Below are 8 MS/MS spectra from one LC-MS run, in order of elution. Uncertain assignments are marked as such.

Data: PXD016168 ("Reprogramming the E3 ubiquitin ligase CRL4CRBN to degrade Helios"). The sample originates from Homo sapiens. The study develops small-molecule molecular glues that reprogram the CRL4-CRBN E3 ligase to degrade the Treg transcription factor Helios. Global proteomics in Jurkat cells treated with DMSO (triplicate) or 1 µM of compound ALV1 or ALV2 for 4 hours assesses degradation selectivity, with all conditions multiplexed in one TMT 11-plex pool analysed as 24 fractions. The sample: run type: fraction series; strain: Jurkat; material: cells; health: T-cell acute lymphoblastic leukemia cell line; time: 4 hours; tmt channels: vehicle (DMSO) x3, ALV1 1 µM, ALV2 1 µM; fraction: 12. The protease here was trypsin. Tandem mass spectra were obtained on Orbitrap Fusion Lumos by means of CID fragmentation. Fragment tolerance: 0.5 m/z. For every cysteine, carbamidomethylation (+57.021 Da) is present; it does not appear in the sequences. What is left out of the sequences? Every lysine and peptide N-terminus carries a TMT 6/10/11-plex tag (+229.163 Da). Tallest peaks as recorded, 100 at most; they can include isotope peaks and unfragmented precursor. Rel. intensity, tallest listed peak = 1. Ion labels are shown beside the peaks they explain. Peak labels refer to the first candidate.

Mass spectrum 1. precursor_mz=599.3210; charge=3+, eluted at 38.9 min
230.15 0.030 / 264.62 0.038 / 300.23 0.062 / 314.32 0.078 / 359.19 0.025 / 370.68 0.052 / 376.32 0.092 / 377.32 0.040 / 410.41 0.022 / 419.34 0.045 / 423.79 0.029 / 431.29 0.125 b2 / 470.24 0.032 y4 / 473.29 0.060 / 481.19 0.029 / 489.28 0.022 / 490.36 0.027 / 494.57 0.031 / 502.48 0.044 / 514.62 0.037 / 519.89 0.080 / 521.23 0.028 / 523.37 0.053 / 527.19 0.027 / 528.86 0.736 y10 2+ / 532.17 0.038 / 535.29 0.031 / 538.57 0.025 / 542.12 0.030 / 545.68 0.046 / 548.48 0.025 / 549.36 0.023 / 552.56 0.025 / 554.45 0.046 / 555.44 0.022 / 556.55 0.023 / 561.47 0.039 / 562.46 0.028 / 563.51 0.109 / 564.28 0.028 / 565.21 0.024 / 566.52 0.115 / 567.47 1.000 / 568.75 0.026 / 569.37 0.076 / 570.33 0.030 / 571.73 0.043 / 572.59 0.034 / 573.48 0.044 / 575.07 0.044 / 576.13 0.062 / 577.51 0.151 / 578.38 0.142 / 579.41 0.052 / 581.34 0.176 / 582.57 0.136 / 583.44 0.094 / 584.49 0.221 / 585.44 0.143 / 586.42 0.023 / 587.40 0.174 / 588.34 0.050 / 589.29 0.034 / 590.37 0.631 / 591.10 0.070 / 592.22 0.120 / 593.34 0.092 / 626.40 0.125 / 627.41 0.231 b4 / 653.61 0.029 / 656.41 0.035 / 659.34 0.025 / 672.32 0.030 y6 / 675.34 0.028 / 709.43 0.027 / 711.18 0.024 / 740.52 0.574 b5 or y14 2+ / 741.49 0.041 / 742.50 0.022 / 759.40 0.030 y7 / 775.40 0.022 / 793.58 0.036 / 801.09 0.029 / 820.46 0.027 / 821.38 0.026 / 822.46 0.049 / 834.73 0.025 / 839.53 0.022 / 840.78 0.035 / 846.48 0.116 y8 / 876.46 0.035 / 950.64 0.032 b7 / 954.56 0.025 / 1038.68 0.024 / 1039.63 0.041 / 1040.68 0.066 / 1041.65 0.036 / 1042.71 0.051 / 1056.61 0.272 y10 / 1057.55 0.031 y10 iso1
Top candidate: SNPVIPISSSN[Deamidated]HSAR, more likely than not

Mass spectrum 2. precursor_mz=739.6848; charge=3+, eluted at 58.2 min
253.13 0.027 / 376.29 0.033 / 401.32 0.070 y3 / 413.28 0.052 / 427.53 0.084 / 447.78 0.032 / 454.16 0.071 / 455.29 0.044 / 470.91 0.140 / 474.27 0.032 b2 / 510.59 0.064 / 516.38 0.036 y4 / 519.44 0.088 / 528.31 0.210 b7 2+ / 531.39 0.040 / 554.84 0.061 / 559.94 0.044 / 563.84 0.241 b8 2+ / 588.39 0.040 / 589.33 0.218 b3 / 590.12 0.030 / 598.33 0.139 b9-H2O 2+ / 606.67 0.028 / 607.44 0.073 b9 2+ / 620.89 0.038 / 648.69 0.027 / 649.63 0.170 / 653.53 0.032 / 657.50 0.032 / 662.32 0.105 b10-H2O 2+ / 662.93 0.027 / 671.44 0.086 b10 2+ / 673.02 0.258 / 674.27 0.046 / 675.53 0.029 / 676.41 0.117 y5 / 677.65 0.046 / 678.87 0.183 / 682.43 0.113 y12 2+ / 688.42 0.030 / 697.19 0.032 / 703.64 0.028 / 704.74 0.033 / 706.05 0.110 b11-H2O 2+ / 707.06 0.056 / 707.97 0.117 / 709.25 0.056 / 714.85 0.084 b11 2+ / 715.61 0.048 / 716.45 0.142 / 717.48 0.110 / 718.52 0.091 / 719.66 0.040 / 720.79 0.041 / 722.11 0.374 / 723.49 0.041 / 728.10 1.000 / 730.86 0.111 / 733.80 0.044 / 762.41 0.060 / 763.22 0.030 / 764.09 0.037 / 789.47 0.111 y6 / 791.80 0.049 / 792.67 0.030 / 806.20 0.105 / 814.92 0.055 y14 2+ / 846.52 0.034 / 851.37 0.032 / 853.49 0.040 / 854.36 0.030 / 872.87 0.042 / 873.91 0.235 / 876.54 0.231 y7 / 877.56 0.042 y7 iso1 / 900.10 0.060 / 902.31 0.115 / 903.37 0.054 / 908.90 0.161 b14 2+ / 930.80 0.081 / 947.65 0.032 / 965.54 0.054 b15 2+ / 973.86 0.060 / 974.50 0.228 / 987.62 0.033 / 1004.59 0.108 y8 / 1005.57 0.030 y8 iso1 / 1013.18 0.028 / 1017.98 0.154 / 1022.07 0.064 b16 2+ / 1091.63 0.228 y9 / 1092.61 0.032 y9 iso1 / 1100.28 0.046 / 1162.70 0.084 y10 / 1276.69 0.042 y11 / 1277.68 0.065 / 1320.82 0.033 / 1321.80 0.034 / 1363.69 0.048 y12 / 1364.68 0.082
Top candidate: DEN[Deamidated]QHSNASQSLCDIIR, more likely than not or DENQHSN[Deamidated]ASQSLCDIIR, less likely
Localization is not certain.

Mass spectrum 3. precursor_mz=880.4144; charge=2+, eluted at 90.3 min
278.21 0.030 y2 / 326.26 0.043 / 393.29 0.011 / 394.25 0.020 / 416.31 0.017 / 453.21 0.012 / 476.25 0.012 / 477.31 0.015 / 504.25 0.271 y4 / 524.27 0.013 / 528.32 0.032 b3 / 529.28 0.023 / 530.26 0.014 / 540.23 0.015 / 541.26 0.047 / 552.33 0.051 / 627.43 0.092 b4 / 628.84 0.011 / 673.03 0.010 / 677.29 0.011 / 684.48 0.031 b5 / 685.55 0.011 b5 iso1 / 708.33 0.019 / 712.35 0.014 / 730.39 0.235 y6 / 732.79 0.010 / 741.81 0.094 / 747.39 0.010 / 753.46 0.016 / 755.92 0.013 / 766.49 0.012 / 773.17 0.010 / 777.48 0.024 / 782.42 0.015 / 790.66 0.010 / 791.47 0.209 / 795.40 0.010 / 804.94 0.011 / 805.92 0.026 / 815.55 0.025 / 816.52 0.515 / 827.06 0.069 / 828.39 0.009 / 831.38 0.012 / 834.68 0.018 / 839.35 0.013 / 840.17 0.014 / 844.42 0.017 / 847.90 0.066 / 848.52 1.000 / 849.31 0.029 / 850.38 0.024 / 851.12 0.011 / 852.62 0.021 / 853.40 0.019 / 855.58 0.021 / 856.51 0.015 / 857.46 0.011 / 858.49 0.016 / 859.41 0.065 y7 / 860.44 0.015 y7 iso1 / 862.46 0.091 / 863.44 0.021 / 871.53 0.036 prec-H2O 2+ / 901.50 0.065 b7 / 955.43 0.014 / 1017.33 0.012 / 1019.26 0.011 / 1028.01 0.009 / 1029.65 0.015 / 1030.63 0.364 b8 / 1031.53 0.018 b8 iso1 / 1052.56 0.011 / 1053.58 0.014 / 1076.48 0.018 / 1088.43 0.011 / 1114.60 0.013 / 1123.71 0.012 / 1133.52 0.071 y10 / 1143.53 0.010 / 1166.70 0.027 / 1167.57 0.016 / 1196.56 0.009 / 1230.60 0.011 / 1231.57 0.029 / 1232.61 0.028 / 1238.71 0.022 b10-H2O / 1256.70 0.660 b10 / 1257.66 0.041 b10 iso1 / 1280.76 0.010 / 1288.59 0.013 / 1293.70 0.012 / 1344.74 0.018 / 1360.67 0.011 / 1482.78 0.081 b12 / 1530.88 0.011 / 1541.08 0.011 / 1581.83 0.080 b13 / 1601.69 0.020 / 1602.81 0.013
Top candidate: GLQVGGCEPEPQ[Deamidated]VC, almost certain
PTMs: deamidation on Q12 | Molecular formula: C70[13C]4H119N18[15N]O26S2 | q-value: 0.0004

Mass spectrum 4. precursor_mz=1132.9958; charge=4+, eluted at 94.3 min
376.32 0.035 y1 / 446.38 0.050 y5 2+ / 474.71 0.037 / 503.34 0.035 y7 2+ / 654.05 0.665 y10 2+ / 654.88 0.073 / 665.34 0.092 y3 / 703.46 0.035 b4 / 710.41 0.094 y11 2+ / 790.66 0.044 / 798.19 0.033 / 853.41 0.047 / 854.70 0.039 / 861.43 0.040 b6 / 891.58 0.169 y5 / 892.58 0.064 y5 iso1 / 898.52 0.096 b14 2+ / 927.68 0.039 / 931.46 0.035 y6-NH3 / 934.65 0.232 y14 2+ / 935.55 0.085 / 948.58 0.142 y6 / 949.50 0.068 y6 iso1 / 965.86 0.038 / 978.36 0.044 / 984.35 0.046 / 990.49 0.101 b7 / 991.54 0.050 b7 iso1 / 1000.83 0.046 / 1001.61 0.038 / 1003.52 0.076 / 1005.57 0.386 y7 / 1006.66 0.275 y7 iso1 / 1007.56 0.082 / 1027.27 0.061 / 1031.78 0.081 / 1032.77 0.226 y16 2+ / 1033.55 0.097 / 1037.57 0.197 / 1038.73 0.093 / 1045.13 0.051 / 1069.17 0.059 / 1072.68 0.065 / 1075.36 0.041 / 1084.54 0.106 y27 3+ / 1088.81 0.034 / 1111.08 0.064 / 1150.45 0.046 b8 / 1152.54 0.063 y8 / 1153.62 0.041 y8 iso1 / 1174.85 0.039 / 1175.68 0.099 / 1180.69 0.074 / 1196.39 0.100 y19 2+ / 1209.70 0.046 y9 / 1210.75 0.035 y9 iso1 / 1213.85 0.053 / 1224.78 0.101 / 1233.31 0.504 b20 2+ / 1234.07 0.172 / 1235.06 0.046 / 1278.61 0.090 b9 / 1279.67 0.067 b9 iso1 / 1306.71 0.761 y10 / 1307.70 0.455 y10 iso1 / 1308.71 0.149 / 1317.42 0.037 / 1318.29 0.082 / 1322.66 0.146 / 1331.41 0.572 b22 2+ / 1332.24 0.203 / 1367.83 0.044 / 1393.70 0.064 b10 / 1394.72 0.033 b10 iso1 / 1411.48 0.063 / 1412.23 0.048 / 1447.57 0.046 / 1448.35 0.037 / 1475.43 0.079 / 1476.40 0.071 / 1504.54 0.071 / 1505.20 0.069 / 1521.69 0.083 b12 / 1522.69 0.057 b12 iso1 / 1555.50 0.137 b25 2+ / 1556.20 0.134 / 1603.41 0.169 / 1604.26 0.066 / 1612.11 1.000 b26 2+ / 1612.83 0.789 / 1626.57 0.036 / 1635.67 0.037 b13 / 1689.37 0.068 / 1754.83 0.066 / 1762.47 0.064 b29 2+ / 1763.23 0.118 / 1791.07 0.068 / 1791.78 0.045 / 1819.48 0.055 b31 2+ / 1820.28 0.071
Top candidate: SPCEGTECQN[Deamidated]GANCVDQGNRPVCQCLPGFGGPECEK as its M+1 isotope, more likely than not or SPCEGTECQNGAN[Deamidated]CVDQGNRPVCQCLPGFGGPECEK as its M+1 isotope, less likely

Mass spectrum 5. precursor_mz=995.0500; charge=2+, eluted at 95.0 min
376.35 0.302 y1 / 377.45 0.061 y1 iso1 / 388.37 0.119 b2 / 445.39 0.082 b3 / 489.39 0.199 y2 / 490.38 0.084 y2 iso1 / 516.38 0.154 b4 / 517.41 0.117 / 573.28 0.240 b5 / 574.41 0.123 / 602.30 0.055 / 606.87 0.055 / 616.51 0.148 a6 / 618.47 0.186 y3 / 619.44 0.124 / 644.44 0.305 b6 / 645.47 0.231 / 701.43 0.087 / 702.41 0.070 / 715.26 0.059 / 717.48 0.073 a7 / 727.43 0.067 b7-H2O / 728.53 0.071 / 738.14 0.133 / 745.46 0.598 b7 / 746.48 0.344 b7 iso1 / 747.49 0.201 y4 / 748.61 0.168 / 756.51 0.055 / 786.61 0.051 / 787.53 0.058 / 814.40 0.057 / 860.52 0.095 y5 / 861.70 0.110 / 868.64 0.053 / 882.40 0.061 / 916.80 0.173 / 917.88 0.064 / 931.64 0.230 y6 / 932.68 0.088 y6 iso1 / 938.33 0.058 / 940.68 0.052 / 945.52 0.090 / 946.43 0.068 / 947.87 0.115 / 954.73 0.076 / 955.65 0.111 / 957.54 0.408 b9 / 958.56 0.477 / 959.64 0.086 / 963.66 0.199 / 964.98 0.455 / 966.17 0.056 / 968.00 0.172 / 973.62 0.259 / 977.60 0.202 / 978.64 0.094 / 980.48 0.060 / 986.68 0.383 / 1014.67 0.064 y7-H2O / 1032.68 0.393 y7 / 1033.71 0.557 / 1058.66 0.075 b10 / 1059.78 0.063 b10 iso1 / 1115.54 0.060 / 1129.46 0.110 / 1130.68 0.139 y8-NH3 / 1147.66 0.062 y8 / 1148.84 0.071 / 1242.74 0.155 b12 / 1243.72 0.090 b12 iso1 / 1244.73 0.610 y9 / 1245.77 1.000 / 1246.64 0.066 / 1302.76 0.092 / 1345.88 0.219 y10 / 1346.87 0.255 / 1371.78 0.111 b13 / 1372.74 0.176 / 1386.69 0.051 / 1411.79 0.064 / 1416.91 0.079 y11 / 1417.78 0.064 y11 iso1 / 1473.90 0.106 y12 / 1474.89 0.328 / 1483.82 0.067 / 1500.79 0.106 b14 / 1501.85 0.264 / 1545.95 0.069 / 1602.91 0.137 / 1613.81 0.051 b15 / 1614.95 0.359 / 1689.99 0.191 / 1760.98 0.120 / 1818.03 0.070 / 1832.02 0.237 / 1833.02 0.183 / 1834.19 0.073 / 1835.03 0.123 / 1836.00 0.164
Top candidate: ASGAGATPDTAIEEIK, almost certain
PTMs: only the fixed ones | Molecular formula: C80[13C]8H147N19[15N]2O30 | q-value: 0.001

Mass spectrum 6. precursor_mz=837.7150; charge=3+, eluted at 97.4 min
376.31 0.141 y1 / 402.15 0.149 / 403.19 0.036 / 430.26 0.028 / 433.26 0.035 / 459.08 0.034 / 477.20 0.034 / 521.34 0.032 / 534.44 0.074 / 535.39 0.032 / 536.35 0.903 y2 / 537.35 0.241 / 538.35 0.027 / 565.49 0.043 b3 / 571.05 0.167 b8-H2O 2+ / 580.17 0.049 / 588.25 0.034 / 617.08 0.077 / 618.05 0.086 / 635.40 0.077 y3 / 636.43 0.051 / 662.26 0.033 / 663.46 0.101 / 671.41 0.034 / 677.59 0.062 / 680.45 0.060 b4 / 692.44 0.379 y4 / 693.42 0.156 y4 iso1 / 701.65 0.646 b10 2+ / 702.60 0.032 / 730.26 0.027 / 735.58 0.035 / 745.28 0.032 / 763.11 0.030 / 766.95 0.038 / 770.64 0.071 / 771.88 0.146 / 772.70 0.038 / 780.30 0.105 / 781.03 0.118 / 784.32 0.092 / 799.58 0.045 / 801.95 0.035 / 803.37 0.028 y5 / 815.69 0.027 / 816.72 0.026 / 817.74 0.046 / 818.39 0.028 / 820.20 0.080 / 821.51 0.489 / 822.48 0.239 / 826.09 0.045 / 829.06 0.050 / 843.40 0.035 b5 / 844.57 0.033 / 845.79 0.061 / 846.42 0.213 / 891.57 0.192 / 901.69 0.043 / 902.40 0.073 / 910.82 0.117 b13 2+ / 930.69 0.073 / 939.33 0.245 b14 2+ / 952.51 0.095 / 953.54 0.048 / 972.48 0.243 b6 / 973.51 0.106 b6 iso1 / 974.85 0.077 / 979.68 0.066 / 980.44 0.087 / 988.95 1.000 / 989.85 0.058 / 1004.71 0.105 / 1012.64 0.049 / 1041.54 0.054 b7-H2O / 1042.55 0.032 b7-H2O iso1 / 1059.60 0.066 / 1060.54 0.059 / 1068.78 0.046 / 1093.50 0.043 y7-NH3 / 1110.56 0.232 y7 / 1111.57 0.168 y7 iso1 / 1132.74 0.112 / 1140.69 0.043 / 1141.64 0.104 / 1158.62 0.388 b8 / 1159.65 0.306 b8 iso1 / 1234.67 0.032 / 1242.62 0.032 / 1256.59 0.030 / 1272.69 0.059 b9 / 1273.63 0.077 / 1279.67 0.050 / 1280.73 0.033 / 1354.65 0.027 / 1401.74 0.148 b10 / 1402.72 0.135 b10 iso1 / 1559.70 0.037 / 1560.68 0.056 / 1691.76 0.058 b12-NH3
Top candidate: TYADYESVNECM[Oxidation]E[Dehydrated]GVCK, highly likely
PTMs: oxidation on M12 and dehydration on E13 | Molecular formula: C100[13C]8H165N23[15N]2O37S3

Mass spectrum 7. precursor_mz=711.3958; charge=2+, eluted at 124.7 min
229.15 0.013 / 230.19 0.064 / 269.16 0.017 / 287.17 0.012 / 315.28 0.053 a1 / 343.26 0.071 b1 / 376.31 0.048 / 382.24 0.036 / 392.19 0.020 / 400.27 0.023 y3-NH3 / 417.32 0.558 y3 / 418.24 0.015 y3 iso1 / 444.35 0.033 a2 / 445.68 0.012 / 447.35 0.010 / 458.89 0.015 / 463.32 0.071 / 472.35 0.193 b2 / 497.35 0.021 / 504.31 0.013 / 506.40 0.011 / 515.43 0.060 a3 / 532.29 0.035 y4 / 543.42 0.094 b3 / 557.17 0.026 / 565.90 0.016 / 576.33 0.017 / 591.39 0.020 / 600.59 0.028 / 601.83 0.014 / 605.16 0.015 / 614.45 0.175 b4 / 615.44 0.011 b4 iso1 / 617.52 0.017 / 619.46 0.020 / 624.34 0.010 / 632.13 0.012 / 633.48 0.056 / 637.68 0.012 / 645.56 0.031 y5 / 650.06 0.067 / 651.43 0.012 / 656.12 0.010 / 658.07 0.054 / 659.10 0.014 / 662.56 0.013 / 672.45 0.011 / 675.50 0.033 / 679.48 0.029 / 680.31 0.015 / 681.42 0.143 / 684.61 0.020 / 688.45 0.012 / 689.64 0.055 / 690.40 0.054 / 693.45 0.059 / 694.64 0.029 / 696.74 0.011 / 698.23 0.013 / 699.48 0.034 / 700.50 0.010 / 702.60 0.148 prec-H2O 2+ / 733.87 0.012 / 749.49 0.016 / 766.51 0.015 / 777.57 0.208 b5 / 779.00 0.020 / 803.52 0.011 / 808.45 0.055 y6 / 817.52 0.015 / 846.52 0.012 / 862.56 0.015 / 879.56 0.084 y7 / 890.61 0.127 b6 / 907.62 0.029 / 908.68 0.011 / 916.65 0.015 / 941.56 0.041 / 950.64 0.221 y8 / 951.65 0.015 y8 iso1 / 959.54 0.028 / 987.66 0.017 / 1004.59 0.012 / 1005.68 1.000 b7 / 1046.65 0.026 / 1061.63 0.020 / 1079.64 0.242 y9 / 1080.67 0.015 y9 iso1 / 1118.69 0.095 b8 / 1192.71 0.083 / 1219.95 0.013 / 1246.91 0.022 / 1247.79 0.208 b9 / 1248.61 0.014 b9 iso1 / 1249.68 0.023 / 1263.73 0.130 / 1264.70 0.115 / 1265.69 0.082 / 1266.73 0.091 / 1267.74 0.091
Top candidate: LEAAYLDLQ[Deamidated]R, almost certain
PTMs: deamidation on Q9 | Molecular formula: C61[13C]4H105N14[15N]O20 | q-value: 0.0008

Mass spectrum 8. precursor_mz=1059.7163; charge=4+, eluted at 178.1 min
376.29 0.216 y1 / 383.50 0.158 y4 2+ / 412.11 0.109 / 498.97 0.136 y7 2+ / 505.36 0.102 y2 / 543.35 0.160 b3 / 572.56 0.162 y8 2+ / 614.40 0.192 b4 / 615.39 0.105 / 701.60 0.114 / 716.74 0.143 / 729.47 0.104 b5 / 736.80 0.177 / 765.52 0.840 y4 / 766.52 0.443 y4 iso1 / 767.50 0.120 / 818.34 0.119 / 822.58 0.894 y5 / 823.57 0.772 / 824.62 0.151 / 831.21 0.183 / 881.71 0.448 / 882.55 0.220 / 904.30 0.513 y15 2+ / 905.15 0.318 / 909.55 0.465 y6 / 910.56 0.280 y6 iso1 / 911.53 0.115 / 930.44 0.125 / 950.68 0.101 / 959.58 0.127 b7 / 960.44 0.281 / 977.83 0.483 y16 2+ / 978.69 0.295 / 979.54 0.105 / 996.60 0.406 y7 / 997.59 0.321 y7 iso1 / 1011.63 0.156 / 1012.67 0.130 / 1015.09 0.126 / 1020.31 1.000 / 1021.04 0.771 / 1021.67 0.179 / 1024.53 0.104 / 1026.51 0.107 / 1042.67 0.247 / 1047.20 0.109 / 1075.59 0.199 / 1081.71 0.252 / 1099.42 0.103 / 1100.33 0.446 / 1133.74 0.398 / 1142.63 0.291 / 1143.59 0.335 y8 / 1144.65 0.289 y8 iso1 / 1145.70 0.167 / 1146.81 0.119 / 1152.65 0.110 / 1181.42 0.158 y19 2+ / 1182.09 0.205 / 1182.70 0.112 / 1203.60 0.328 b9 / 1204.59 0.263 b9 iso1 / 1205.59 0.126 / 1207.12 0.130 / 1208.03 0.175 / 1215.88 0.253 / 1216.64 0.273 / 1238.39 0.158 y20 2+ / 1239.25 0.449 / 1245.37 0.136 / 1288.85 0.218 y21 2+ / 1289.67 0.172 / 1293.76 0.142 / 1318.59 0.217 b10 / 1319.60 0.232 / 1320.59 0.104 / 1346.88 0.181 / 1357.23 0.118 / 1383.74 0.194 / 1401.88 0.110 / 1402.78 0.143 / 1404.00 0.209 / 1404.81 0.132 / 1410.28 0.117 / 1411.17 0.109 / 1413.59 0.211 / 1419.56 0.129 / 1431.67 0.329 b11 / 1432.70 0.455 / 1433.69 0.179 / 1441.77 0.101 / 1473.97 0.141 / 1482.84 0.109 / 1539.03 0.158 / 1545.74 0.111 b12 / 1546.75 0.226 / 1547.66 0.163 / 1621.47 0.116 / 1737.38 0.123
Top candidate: NQAADDDDEDLNDTNYDEFN[Deamidated]GYAGSLFSSGPYEK, less likely or NQAADDDDEDLN[Deamidated]DTNYDEFNGYAGSLFSSGPYEK, less likely or N[Deamidated]QAADDDDEDLNDTNYDEFNGYAGSLFSSGPYEK, less likely or NQAADDDDEDLNDTN[Deamidated]YDEFNGYAGSLFSSGPYEK, less likely
Localization is not certain.